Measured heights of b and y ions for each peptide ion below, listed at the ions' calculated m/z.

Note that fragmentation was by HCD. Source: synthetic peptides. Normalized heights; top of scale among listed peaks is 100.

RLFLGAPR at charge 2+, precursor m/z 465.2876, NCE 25
(175.12,61) = y1
(270.19,6) = b2
(272.17,16) = y2
(400.23,16) = y4
(513.31,14) = y5
(530.34,11) = b4
(587.37,15) = b5
(658.40,100) = b6
(660.38,30) = y6
(755.46,37) = b7
(773.47,81) = y7

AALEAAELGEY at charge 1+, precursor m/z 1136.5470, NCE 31
(143.08,18) = b2
(182.08,7) = y1
(256.17,35) = b3
(311.12,4) = y2
(368.15,6) = y3
(385.21,100) = b4
(456.25,96) = b5
(481.23,9) = y4
(527.28,98) = b6
(656.33,73) = b7
(681.31,3) = y6
(769.41,11) = b8
(826.43,10) = b9
(955.47,2) = b10

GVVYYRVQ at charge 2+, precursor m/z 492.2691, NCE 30
(147.08,5) = y1
(157.10,26) = b2
(246.14,4) = y2
(256.17,20) = b3
(364.69,7) = y5(2+)
(402.25,10) = y3
(414.22,2) = y6(2+)
(419.23,2) = b4
(565.31,74) = y4
(582.29,5) = b5
(728.37,100) = y5
(738.39,3) = b6
(827.44,50) = y6
(837.46,2) = b7

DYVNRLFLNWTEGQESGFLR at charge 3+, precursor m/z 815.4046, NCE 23
(175.12,30) = y1
(279.10,7) = b2
(288.20,14) = y2
(418.72,5) = y7(2+)
(435.27,4) = y3
(447.23,5) = y8(2+)
(492.29,22) = y4
(511.28,4) = b8(2+)
(511.75,7) = y9(2+)
(562.27,21) = y10(2+)
(568.30,14) = b9(2+)
(579.32,47) = y5
(648.31,5) = b5
(655.31,33) = y11(2+)
(661.34,47) = b10(2+)
(708.37,53) = y6
(711.86,39) = b11(2+)
(761.39,28) = b6
(768.88,18) = y13(2+)
(776.38,20) = b12(2+)
(804.89,7) = b13(2+)
(836.43,29) = y7
(842.41,13) = y14(2+)
(868.92,13) = b14(2+)
(893.45,100) = y8
(908.46,36) = b7
(933.44,12) = b15(2+)
(977.00,4) = y16(2+)
(1005.47,9) = b17(2+)
(1021.55,34) = b8
(1022.49,79) = y9
(1123.54,55) = y10
(1135.59,53) = b9
(1309.62,5) = y11
(1321.67,17) = b10

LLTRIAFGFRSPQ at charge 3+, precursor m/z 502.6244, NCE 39
(147.08,11) = y1
(227.18,11) = b2
(242.67,6) = b4(2+)
(244.13,48) = y2
(331.16,11) = y3
(484.32,24) = b4
(487.26,12) = y4
(588.36,7) = b10(2+)
(589.83,5) = y10(2+)
(597.41,8) = b5
(634.33,14) = y5
(640.35,100) = y11(2+)
(668.45,22) = b6
(691.35,56) = y6
(696.89,69) = y12(2+)
(815.51,1) = b7
(838.42,22) = y7
(872.54,3) = b8
(909.46,18) = y8
(1022.54,13) = y9

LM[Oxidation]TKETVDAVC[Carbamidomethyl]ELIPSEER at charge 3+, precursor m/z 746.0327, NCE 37
(175.12,20) = y1
(261.13,7) = b2
(304.16,19) = y2
(309.15,8) = y5(2+)
(362.17,2) = b3
(433.20,2) = y3
(467.73,10) = b8(2+)
(490.27,2) = b4
(503.25,10) = b9(2+)
(520.24,8) = y4
(552.78,2) = b10(2+)
(617.29,100) = y5
(619.31,4) = b5
(720.36,3) = b6
(730.37,28) = y6
(819.43,5) = b7
(843.46,20) = y7
(934.46,6) = b8
(972.50,15) = y8
(988.49,1) = y17(2+)
(1005.49,14) = b9
(1104.56,6) = b10
(1132.53,20) = y9

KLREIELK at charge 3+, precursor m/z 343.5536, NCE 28
(147.11,66) = y1
(242.19,10) = b2
(260.20,35) = y2
(320.71,4) = b5(2+)
(385.23,9) = b6(2+)
(389.24,4) = y3
(394.24,9) = y6(2+)
(398.29,2) = b3
(441.77,5) = b7(2+)
(450.78,100) = y7(2+)
(631.37,2) = y5
(640.41,2) = b5
(769.46,13) = b6